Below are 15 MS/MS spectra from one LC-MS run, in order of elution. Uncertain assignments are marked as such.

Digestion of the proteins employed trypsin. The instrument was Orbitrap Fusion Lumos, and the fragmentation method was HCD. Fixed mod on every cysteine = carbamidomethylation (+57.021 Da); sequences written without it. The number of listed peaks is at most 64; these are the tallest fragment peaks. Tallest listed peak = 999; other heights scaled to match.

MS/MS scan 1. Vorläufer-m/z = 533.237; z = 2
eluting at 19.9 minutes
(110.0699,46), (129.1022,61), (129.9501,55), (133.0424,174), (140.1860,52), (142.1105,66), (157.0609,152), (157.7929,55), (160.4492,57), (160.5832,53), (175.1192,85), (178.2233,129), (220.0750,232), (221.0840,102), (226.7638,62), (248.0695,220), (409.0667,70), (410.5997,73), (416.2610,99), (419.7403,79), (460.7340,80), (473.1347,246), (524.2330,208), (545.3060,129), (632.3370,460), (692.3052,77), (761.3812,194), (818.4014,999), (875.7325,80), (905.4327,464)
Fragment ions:
m/z 175.12: y1
m/z 416.26: y3
m/z 545.31: y4
m/z 632.34: y5
m/z 761.38: y6
m/z 818.40: y7
m/z 905.43: y8
m/z 248.07: b2
m/z 133.04: a1
m/z 220.08: a2
m/z 524.23: parent-18^2+
Peptide matches:
1. CSGESEQLR - 99%
Mods: only the fixed ones; Monoisotopic mass: 1064.4557 Da; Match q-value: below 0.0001

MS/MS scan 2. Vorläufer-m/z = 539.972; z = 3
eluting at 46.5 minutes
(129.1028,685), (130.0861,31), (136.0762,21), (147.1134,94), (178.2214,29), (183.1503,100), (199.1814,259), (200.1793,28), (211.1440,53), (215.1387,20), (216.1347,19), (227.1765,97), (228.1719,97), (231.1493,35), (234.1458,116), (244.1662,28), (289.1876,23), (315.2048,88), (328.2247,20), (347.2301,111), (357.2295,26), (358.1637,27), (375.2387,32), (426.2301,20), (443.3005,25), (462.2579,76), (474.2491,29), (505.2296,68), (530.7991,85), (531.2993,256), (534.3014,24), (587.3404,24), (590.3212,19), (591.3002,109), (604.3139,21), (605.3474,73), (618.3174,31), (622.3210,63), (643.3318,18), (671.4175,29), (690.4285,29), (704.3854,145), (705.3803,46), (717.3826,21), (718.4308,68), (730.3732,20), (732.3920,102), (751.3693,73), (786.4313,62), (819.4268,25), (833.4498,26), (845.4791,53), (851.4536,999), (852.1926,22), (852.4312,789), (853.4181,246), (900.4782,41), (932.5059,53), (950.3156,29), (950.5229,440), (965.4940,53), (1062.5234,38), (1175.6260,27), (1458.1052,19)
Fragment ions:
m/z 147.11: y1
m/z 315.20: y3
m/z 443.30: y4
m/z 671.42: y6
m/z 786.43: y7
m/z 900.48: y8
m/z 605.35: b5
m/z 718.43: b6
m/z 474.25: b8^2+
m/z 1062.52: b9
m/z 1175.63: b10
m/z 129.10: y1-18
m/z 130.09: y1-17
m/z 587.34: b5-18
m/z 534.30: parent-17^3+
m/z 136.08: Imm-Y
Peptide matches:
1. VRVYSLNDDLKPAK - 90%
Mods: none; Monoisotopic mass: 1616.8886 Da; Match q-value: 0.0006
Probably mixed in: KVFIEDISK/2 at m/z 539.81, with b2 228.17, y2 234.15, y3 347.23, b3 375.24, y4 462.26, y5 591.30, y6 704.39, b7 845.48, y7 851.45, y8 950.52

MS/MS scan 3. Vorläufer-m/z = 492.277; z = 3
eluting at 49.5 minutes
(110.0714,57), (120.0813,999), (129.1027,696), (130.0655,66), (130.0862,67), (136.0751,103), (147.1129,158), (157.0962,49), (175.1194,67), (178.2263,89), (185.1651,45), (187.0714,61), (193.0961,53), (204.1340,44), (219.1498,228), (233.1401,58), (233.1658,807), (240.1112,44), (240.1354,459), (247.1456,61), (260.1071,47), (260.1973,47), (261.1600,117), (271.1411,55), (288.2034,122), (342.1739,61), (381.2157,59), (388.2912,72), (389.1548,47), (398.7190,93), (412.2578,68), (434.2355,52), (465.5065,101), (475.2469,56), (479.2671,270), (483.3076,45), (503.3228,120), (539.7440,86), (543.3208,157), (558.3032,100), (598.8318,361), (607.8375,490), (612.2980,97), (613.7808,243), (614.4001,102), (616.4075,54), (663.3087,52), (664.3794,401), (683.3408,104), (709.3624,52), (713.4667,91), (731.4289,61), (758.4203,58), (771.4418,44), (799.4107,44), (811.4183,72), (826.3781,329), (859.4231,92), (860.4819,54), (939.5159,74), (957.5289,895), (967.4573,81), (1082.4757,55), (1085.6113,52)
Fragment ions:
m/z 147.11: y1
m/z 260.20: y2
m/z 388.29: y3
m/z 503.32: y4
m/z 616.41: y5
m/z 731.43: y6
m/z 860.48: y7
m/z 957.53: y8
m/z 479.27: y8^2+
m/z 1085.61: y9
m/z 543.32: y9^2+
m/z 607.84: y10^2+
m/z 664.38: y11^2+
m/z 261.16: b2
m/z 859.42: b7
m/z 129.10: y1-18
m/z 130.09: y1-17
m/z 939.52: y8-18
m/z 598.83: y10-18^2+
m/z 233.17: a2
m/z 120.08: Imm-F
Peptide matches:
1. FIEKPEDLDKLK - 99%
Mods: none; Monoisotopic mass: 1473.8079 Da; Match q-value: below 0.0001

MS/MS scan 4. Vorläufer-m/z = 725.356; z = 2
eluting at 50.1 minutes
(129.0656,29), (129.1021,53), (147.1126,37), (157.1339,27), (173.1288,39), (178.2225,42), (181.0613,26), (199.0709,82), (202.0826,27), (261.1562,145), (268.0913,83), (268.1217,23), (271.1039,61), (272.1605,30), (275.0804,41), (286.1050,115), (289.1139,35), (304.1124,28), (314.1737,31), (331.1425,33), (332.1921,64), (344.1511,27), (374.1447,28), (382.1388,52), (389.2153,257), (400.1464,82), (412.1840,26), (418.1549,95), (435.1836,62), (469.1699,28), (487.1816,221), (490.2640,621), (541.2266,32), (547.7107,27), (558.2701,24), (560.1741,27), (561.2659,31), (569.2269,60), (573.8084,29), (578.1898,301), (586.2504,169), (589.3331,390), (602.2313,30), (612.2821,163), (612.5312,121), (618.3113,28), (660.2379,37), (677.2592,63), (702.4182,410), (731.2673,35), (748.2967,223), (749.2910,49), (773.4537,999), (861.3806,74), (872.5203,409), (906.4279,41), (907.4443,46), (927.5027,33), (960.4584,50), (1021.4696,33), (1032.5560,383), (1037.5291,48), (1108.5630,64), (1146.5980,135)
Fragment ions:
m/z 147.11: y1
m/z 261.16: y2
m/z 332.19: y3
m/z 389.22: y4
m/z 490.26: y5
m/z 589.33: y6
m/z 702.42: y7
m/z 773.45: y8
m/z 872.52: y9
m/z 1032.56: y10
m/z 1146.60: y11
m/z 573.81: y11^2+
m/z 304.11: b3
m/z 418.15: b4
m/z 578.19: b5
m/z 677.26: b6
m/z 748.30: b7
m/z 861.38: b8
m/z 960.46: b9
m/z 129.10: y1-18
m/z 199.07: b2-18
m/z 286.11: b3-18
m/z 400.15: b4-18
m/z 560.17: b5-18
m/z 660.24: b6-17
m/z 731.27: b7-17
m/z 129.07: int GA
m/z 202.08: int SN
m/z 271.10: int SSN-18
m/z 275.08: int NC
m/z 289.11: int SSN
m/z 331.14: int CVA
Peptide matches:
1. (+42.01)-SSSNCVALVTGANK - 99%
Mods: acetylation on the N-terminus; Monoisotopic mass: 1448.6929 Da; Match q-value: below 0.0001

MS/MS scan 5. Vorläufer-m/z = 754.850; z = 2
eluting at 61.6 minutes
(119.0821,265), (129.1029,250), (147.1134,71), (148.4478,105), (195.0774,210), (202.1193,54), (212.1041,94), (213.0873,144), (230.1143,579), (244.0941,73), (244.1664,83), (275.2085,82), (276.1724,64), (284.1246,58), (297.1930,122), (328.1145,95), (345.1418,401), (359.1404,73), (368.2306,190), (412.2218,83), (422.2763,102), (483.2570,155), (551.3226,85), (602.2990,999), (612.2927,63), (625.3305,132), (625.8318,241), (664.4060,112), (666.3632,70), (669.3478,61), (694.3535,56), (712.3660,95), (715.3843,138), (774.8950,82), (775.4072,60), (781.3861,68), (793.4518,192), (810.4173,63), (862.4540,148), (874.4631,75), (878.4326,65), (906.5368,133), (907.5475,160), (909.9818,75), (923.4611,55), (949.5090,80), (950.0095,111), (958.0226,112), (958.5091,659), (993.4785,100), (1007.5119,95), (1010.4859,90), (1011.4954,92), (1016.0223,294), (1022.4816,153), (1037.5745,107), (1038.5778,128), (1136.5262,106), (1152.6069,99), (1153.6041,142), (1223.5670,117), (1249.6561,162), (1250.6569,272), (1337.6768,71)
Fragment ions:
m/z 147.11: y1
m/z 244.17: y2
m/z 602.30: y5
m/z 715.38: y6
m/z 862.45: y7
m/z 1022.48: y8
m/z 1136.53: y9
m/z 1223.57: y10
m/z 129.10: y1-18
Peptide matches:
1. GDLSNCFIPCTPK - 99%
Mods: only the fixed ones; Monoisotopic mass: 1507.6799 Da; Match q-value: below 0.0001
Probably mixed in: TQDPAKAPNSPDMLEIEFKK/3 at m/z 753.72, with b2 230.11, y2 275.21, b3 345.14, y3 422.28, y4 551.32, y5 664.41, b7 712.37, y6 793.45, y7 906.54, b9 923.46, y8 1037.57, y9 1152.61, y10 1249.66

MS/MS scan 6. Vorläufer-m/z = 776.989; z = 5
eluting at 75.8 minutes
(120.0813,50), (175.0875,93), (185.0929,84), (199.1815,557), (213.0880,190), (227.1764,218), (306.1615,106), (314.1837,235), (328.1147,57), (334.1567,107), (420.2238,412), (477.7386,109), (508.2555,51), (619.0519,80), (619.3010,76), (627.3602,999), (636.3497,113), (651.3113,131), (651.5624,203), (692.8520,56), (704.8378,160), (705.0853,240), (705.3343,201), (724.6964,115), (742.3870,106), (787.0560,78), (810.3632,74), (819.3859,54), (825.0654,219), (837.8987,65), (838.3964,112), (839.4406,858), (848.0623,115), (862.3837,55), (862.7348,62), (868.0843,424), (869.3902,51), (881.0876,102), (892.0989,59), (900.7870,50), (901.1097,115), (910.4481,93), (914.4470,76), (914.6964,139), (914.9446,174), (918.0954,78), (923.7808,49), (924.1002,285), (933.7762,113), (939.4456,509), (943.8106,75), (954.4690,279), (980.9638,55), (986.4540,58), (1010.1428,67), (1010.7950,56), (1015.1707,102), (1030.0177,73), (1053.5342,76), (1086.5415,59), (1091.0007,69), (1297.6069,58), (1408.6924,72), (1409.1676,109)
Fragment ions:
m/z 627.36: y5
m/z 314.18: y5^2+
m/z 742.39: y6
m/z 839.44: y7
m/z 420.22: y7^2+
m/z 954.47: y8
m/z 477.74: y8^2+
m/z 1053.53: y9
m/z 1297.61: y11
m/z 227.18: b2
m/z 199.18: a2
m/z 328.11: int DPD
m/z 508.26: int PSVSH
m/z 636.35: int PSVSHK
m/z 120.08: Imm-F
Peptide matches:
1. ILPSVSHKPFEFIDQGHITHNWDEVDPDPNQLR - 60%

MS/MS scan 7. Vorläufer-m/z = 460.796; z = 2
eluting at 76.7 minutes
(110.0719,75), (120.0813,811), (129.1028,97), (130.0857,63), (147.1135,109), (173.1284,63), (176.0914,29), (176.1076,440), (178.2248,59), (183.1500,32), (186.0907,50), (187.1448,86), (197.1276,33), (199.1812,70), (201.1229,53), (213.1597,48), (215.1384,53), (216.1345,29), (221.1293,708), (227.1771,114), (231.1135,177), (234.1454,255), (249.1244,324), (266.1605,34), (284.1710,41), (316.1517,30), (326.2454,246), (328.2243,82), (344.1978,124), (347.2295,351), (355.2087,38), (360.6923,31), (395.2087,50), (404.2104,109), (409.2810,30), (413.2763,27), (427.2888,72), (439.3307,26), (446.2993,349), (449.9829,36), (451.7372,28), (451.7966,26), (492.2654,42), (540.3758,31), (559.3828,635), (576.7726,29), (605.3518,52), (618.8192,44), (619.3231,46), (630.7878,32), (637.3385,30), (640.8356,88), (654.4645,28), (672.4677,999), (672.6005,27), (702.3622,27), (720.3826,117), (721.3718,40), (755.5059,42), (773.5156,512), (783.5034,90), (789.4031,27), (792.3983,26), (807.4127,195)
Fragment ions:
m/z 147.11: y1
m/z 234.15: y2
m/z 347.23: y3
m/z 446.30: y4
m/z 559.38: y5
m/z 672.47: y6
m/z 773.52: y7
m/z 249.12: b2
m/z 129.10: y1-18
m/z 130.09: y1-17
m/z 216.13: y2-18
m/z 215.14: y4-17^2+
m/z 328.22: y6-17^2+
m/z 755.51: y7-18
m/z 231.11: b2-18
m/z 344.20: b3-18
m/z 221.13: a2
m/z 173.13: int LS-28
m/z 199.18: int IL-28
m/z 201.12: int LS
m/z 213.16: int LV
m/z 227.18: int IL
m/z 326.25: int ILV
m/z 413.28: int LVLS
m/z 439.33: int ILVL
m/z 120.08: Imm-F
Peptide matches:
1. FTILVLSK - 99%
Mods: none; Monoisotopic mass: 919.5743 Da; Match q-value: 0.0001

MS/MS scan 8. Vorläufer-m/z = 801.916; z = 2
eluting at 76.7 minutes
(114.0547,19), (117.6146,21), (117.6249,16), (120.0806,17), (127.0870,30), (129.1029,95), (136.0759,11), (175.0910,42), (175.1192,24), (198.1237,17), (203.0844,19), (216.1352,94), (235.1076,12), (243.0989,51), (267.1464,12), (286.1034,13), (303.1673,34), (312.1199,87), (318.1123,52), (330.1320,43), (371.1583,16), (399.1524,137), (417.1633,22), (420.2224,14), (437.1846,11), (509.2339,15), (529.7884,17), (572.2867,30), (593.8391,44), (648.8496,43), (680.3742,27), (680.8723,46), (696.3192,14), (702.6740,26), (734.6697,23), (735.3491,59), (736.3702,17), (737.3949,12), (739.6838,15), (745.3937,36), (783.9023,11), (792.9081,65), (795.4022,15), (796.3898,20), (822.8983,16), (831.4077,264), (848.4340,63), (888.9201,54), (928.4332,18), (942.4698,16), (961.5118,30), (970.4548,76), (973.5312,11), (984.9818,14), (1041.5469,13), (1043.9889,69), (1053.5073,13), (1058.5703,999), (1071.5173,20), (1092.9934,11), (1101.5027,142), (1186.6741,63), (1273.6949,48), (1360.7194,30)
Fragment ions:
m/z 175.12: y1
m/z 572.29: y4
m/z 735.35: y5
m/z 848.43: y6
m/z 961.51: y7
m/z 1058.57: y8
m/z 529.79: y8^2+
m/z 1186.67: y9
m/z 593.84: y9^2+
m/z 1273.69: y10
m/z 1360.72: y11
m/z 680.87: y11^2+
m/z 745.39: y12^2+
m/z 114.05: b1
m/z 243.10: b2
m/z 330.13: b3
m/z 417.16: b4
m/z 831.41: y6-17
m/z 1041.55: y8-17
m/z 312.12: b3-18
m/z 399.15: b4-18
m/z 737.39: b7-18
m/z 792.91: parent-18^2+
m/z 198.12: int SK-18
m/z 216.14: int SK
m/z 303.17: int SSK
m/z 120.08: Imm-F
m/z 136.08: Imm-Y
Peptide matches:
1. (+42.01)-AESSKPILYSYFR - 99%
Mods: acetylation on the N-terminus; Monoisotopic mass: 1601.8090 Da; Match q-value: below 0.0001

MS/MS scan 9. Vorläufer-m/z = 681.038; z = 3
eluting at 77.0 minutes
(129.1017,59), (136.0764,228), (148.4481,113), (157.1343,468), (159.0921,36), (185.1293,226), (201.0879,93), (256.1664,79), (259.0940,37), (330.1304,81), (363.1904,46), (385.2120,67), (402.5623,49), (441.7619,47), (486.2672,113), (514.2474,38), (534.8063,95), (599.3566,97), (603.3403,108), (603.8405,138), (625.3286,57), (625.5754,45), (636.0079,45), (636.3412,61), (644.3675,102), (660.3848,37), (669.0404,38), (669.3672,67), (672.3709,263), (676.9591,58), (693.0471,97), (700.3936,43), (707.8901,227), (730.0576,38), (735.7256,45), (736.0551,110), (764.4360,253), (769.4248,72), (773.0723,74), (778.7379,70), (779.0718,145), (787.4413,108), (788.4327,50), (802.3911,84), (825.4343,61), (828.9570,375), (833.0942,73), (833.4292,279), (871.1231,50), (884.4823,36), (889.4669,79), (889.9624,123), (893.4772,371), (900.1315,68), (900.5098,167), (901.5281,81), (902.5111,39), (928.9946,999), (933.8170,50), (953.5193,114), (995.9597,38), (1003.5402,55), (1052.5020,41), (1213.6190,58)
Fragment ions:
m/z 363.19: y3
m/z 644.37: y6
m/z 672.37: y12^2+
m/z 707.89: y13^2+
m/z 764.44: y14^2+
m/z 828.96: y15^2+
m/z 893.48: y16^2+
m/z 928.99: y17^2+
m/z 185.13: b2
m/z 256.17: b3
m/z 385.21: b4
m/z 514.25: b5
m/z 129.10: y1-18
m/z 884.48: y16-18^2+
m/z 157.13: a2
m/z 201.09: int AE
m/z 259.09: int EE
m/z 330.13: int AEE
Peptide matches:
1. AIAEELAPERGFLPLASEK - 90%
Mods: none; Monoisotopic mass: 2040.0892 Da; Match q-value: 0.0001

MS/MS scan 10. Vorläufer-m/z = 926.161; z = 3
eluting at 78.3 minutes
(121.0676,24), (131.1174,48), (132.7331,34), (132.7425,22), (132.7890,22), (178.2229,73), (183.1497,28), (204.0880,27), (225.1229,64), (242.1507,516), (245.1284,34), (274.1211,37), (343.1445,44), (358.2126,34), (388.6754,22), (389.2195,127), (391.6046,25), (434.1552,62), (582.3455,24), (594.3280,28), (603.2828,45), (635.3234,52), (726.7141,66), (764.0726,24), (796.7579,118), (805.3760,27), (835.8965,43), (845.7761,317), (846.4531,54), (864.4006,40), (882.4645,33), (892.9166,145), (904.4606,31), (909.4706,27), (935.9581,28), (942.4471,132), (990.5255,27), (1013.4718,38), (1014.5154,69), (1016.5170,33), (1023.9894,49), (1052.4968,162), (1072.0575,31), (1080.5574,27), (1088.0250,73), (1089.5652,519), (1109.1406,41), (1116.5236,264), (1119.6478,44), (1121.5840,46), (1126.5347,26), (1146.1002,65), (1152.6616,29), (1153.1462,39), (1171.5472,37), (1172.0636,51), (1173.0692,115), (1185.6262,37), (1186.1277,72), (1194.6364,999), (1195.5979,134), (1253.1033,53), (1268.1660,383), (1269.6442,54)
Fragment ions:
m/z 594.33: y5
m/z 1014.52: y8
m/z 1269.64: y11
m/z 635.32: y11^2+
m/z 990.53: y17^2+
m/z 1089.57: y19^2+
m/z 1146.10: y20^2+
m/z 1194.64: y21^2+
m/z 796.76: y21^3+
m/z 1268.17: y22^2+
m/z 845.78: y22^3+
m/z 242.15: b2
m/z 389.22: b3
m/z 1080.56: y19-18^2+
m/z 1185.63: y21-18^2+
m/z 1186.13: y21-17^2+
m/z 225.12: b2-17
m/z 245.13: int FP
m/z 358.21: int FPL
Peptide matches:
1. LQFPLPTSQRPLEPGTPHWANYVK - 90%
Mods: none; Monoisotopic mass: 2775.4497 Da; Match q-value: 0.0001

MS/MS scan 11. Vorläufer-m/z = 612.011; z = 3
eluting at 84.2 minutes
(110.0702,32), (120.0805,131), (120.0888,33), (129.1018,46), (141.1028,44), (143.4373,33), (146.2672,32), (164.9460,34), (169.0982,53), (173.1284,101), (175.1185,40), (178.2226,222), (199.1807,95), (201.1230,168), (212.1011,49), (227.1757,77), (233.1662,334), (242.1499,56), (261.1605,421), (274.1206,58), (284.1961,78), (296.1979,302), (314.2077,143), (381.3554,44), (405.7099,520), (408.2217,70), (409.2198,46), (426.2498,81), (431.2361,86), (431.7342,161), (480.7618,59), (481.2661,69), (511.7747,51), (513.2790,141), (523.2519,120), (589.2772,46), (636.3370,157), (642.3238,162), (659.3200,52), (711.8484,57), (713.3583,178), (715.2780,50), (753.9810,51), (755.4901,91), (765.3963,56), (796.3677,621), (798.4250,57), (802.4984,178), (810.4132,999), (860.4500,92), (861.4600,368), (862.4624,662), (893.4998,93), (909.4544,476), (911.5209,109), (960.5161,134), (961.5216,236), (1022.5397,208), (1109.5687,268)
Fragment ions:
m/z 175.12: y1
m/z 426.25: y4
m/z 513.28: y5
m/z 642.32: y6
m/z 713.36: y7
m/z 810.41: y8
m/z 405.71: y8^2+
m/z 284.20: b3
m/z 911.52: b10
m/z 409.22: y4-17
m/z 242.15: int AGL
Peptide matches:
1. LGLLAAGLDSLPAESPGPR - 90%
Mods: none; Monoisotopic mass: 1832.9996 Da; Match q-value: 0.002

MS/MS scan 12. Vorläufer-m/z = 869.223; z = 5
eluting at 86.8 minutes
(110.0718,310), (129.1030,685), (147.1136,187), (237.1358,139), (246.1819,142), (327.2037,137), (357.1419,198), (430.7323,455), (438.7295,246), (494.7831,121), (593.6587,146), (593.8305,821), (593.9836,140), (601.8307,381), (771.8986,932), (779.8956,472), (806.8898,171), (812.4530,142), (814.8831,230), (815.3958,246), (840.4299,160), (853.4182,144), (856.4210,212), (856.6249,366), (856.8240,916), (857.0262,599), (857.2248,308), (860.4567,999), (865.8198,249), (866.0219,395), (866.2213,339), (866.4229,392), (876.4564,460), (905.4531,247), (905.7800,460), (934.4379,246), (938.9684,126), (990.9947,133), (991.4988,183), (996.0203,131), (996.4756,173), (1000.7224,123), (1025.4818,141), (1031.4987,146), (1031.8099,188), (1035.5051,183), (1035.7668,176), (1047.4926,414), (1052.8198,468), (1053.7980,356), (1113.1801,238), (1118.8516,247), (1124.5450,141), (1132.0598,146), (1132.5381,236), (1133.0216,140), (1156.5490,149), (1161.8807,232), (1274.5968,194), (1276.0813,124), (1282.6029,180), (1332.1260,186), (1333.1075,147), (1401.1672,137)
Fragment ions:
m/z 147.11: y1
m/z 246.18: y2
m/z 860.46: y8
m/z 430.73: y8^2+
m/z 494.78: y9^2+
m/z 593.83: y11^2+
m/z 771.90: y15^2+
m/z 840.43: y16^2+
m/z 990.99: y19^2+
m/z 905.45: y25^3+
m/z 814.88: b15^2+
m/z 1282.60: b23^2+
m/z 1332.13: b24^2+
m/z 1052.82: b29^3+
m/z 1118.85: b31^3+
m/z 129.10: y1-18
m/z 938.97: y18-17^2+
m/z 856.42: parent-64^5+
m/z 865.82: parent-17^5+
m/z 327.20: int PTK
m/z 357.14: int PGSD
m/z 110.07: Imm-H
m/z 856.62: parent-64^5+ M+1
m/z 856.82: parent-64^5+ M+2
m/z 857.03: parent-64^5+ M+3
m/z 866.02: parent-17^5+ M+1
m/z 866.22: parent-17^5+ M+2
m/z 866.42: parent-17^5+ M+3
m/z 905.78: y25^3+ M+1
m/z 991.50: y19^2+ M+1
Peptide matches:
1. GM(+15.99)SAQTHGLLGQFFHPFDFQVSDVHPGSDPTKPDATMVVK - 90%
Mods: oxidation on M2; Monoisotopic mass: 4341.0623 Da; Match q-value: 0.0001

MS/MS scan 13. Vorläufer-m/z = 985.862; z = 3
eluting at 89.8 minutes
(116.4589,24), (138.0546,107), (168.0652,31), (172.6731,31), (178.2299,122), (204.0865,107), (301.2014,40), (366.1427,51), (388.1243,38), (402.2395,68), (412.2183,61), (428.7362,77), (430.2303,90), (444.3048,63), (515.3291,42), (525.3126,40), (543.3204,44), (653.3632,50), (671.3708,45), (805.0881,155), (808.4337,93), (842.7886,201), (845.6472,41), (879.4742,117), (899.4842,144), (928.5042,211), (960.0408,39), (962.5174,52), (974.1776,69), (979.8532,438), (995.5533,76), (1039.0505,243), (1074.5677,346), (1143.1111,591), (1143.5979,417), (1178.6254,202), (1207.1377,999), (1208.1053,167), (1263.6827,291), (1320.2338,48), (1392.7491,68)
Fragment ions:
m/z 444.30: y3
m/z 428.74: y7^2+
m/z 960.04: y17^2+
m/z 995.55: y18^2+
m/z 1039.05: y19^2+
m/z 1074.57: y20^2+
m/z 1143.11: y21^2+
m/z 1178.63: y22^2+
m/z 1207.14: y23^2+
m/z 1263.68: y24^2+
m/z 1320.23: y25^2+
m/z 899.48: y26^3+
m/z 928.50: y27^3+
m/z 430.23: b5
m/z 543.32: b6
m/z 671.37: b8
m/z 808.43: b9
m/z 879.47: b10
m/z 412.22: b5-18
m/z 525.31: b6-18
m/z 653.36: b8-18
m/z 402.24: a5
m/z 979.85: parent-18^3+
Peptide matches:
1. ATSGLLGAHASAITAYALSLTEAPEDLRR - 90%
Mods: none; Monoisotopic mass: 2954.5461 Da; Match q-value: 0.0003

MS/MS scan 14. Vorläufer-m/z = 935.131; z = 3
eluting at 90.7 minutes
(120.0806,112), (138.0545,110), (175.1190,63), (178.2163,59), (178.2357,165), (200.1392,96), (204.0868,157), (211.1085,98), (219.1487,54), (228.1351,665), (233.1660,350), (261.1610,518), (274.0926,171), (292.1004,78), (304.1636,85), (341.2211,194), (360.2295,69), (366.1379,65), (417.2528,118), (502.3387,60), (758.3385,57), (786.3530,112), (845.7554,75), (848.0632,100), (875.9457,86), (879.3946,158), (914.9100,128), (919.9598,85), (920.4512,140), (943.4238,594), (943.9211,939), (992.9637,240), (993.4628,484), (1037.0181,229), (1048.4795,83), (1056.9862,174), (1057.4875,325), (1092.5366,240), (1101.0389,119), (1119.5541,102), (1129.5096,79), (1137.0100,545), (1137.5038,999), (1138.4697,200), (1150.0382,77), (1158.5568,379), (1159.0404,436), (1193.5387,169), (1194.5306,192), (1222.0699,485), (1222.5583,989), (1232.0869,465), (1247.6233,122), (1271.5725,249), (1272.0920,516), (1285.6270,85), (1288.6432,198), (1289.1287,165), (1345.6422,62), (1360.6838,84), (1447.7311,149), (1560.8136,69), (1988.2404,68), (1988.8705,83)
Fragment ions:
m/z 1119.55: y9
m/z 1247.62: y10
m/z 1360.68: y11
m/z 1447.73: y12
m/z 1560.81: y13
m/z 919.96: y15^2+
m/z 1037.02: y17^2+
m/z 1101.04: y18^2+
m/z 1158.56: y19^2+
m/z 1232.09: y20^2+
m/z 1288.64: y21^2+
m/z 1345.64: y22^2+
m/z 228.14: b2
m/z 341.22: b3
m/z 1092.54: y18-17^2+
m/z 1150.04: y19-17^2+
m/z 211.11: b2-17
m/z 200.14: a2
m/z 120.08: Imm-F
Peptide matches:
1. LNIFDQSFYDLSLQTNEIKEEEK - 99%
Mods: none; Monoisotopic mass: 2802.3600 Da; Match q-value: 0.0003

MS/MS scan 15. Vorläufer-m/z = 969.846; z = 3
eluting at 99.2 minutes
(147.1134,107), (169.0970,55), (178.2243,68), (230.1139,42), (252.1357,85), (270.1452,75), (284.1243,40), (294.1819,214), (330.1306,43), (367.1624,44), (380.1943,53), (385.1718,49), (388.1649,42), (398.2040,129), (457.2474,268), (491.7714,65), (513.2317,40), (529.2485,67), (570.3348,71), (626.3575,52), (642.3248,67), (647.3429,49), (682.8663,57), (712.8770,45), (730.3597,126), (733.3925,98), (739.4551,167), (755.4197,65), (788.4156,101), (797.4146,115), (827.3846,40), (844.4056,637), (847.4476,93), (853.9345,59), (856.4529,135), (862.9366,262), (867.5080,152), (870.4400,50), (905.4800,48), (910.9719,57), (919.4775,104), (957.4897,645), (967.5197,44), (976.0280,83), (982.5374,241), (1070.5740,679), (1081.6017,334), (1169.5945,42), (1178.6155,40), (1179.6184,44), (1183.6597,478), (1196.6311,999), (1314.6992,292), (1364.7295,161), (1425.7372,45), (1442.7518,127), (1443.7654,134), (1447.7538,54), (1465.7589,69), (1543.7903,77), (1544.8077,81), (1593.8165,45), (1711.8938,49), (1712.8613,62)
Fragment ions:
m/z 147.11: y1
m/z 294.18: y2
m/z 457.25: y3
m/z 570.33: y4
m/z 730.36: y5
m/z 844.41: y6
m/z 957.49: y7
m/z 1070.57: y8
m/z 1183.66: y9
m/z 1314.70: y10
m/z 1442.75: y11
m/z 1543.79: y12
m/z 1711.89: y14
m/z 856.45: y14^2+
m/z 1425.74: y24^2+
m/z 626.36: b6
m/z 739.46: b7
m/z 867.51: b8
m/z 982.54: b9
m/z 491.77: b9^2+
m/z 1081.60: b10
m/z 1196.63: b11
m/z 647.34: b12^2+
m/z 1364.73: b13
m/z 682.87: b13^2+
m/z 1465.76: b14
m/z 733.39: b14^2+
m/z 1593.82: b15
m/z 797.41: b15^2+
m/z 862.94: b16^2+
m/z 919.48: b17^2+
m/z 976.03: b18^2+
m/z 1169.59: b21^2+
m/z 827.38: y6-17
m/z 847.45: y14-18^2+
m/z 1178.62: b11-18
m/z 1179.62: b11-17
m/z 1447.75: b14-18
m/z 788.42: b15-18^2+
m/z 853.93: b16-18^2+
m/z 910.97: b17-17^2+
m/z 967.52: b18-17^2+
m/z 169.10: int PA
m/z 230.11: int TQ
m/z 252.14: int PAT-18
m/z 270.15: int PAT
m/z 284.12: int DPA
m/z 330.13: int DVD
m/z 385.17: int DPAT
m/z 388.16: int LNC
m/z 398.20: int PATQ
m/z 529.25: int PATQM
m/z 1443.77: y11 M+1
Peptide matches:
1. GLIRDALQDVDPATQMLLLNCLYFK - 99%
Mods: only the fixed ones; Monoisotopic mass: 2906.5034 Da; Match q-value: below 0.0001